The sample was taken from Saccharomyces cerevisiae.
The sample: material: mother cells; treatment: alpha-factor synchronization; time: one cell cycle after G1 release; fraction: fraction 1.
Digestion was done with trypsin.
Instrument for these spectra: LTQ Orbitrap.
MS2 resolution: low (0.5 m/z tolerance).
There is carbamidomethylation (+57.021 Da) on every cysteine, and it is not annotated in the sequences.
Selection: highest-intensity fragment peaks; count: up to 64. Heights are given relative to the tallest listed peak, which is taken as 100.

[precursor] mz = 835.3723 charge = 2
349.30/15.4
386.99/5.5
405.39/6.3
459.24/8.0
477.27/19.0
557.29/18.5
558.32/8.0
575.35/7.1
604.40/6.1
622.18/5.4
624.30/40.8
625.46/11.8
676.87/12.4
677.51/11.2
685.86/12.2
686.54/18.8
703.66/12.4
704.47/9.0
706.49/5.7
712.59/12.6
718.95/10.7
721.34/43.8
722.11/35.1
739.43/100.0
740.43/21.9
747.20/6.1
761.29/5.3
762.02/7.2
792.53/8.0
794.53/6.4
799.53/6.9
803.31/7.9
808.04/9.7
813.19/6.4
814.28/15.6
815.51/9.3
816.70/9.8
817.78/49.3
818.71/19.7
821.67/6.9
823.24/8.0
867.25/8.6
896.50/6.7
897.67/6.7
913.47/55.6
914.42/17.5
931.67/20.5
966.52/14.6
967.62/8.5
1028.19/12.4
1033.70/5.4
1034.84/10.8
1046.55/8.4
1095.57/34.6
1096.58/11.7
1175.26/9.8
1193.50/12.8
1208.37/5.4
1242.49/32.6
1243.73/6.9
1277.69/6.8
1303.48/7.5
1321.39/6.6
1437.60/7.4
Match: EVAQM[+15.9949]EQVDFQDSK, 0.99
Modified residues: oxidation on M5; Monoisotopic mass: 1668.7301 Da; Precursor error: -0.0 ppm; Share of listed intensity explained: 56%; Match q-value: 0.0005; Protein: Replication factor C subunit 5 (RFC5, P38251); Protein positions: 115-128
Fragment matches:
349.30/15.4 = y3
386.99/5.5 = ?
405.39/6.3 = ?
459.24/8.0 = y4-H2O
477.27/19.0 = y4
557.29/18.5 = b5-H2O
558.32/8.0 = ?
575.35/7.1 = b5
604.40/6.1 = ?
622.18/5.4 = ?
624.30/40.8 = y5
625.46/11.8 = y5 iso1
676.87/12.4 = ?
677.51/11.2 = ?
685.86/12.2 = y11²⁺
686.54/18.8 = ?
703.66/12.4 = ?
704.47/9.0 = ?
706.49/5.7 = ?
712.59/12.6 = y12-H2O²⁺
718.95/10.7 = ?
721.34/43.8 = y12²⁺
722.11/35.1 = ?
739.43/100.0 = y6
740.43/21.9 = y6 iso1
747.20/6.1 = ?
761.29/5.3 = ?
762.02/7.2 = y13-H2O²⁺
792.53/8.0 = ?
794.53/6.4 = ?
799.53/6.9 = ?
803.31/7.9 = ?
808.04/9.7 = ?
813.19/6.4 = ?
814.28/15.6 = b7-H2O
815.51/9.3 = ?
816.70/9.8 = ?
817.78/49.3 = ?
818.71/19.7 = ?
821.67/6.9 = ?
823.24/8.0 = ?
867.25/8.6 = ?
896.50/6.7 = ?
897.67/6.7 = ?
913.47/55.6 = b8-H2O
914.42/17.5 = ?
931.67/20.5 = b8
966.52/14.6 = y8
967.62/8.5 = y8 iso1
1028.19/12.4 = ?
1033.70/5.4 = ?
1034.84/10.8 = ?
1046.55/8.4 = b9
1095.57/34.6 = y9
1096.58/11.7 = y9 iso1
1175.26/9.8 = ?
1193.50/12.8 = b10
1208.37/5.4 = ?
1242.49/32.6 = y10
1243.73/6.9 = ?
1277.69/6.8 = ?
1303.48/7.5 = b11-H2O
1321.39/6.6 = ?
1437.60/7.4 = ?